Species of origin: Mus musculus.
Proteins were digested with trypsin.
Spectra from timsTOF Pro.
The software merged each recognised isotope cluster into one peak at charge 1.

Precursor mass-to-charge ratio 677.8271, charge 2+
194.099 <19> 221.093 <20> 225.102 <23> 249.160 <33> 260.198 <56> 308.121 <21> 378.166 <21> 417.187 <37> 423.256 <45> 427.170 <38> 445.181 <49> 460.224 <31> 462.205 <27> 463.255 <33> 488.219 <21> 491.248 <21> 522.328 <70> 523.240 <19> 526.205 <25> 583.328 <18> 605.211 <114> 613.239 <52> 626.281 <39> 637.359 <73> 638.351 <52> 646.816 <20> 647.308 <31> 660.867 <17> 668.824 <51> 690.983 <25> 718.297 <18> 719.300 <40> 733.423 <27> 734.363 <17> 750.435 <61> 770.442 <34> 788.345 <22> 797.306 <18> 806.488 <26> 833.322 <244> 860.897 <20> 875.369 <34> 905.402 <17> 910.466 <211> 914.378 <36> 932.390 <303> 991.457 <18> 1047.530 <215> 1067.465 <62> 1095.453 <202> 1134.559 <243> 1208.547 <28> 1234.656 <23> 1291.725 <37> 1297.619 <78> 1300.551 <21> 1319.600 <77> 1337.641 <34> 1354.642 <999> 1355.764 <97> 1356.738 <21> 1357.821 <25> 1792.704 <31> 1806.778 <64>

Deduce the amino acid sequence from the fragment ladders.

The precursor appears at m/z 677.8271 with charge 2+; its neutral mass is 1353.640 Da.

The y series is read from the C-terminus and starts from water plus a proton (19.018):
y2 260.198: +241.180 = a gap that may be K + L/I (this step gives no order)
y3 423.256: +163.058 = Y
y4 522.328: +99.072 = V
y5 637.359: +115.031 = D
y6 750.435: +113.076 = L/I
y7 910.466: +160.031 = C(+57.02)
y8 1047.530: +137.064 = H
y9 1134.559: +87.029 = S
y10 1297.619: +163.060 = Y
MH+ minus the last y ion: 57.03 = G

Reading the b ions from the N-terminus, with a proton (1.007) as the start:
b2 221.093: +220.086 = a gap that may be G + Y (this step gives no order)
b3 308.121: +87.028 = S
b4 445.181: +137.060 = H
b5 605.211: +160.030 = C(+57.02)
b6 718.297: +113.086 = L/I
b7 833.322: +115.025 = D
b8 932.390: +99.068 = V
b9 1095.453: +163.063 = Y
b10 1208.547: +113.094 = L/I
Last b -> MH+ - H2O (whole peptide): 128.09 = K

Sequence matched: GYSHC(+57.02)IDVYIK (theoretical mass 1353.639 Da). The masses do not tell L from I, so that choice is not read from the ladders.

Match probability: 0.99
Annotated peaks: 221.093 b2, 260.198 y2, 308.121 b3, 378.166 int DVY, 417.187 a4, 423.256 y3, 427.170 b4-H2O, 445.181 b4, 488.219 int C(+57.02)IDV, 491.248 int IDVY, 522.328 y4, 526.205 int HC(+57.02)ID, 605.211 b5, 637.359 y5, 668.824 p-H2O²⁺, 718.297 b6, 733.423 y6-NH3, 750.435 y6, 833.322 b7, 910.466 y7, 914.378 b8-H2O, 932.390 b8, 1047.530 y8, 1067.465 a9, 1095.453 b9, 1134.559 y9, 1208.547 b10, 1297.619 y10, 1354.642 p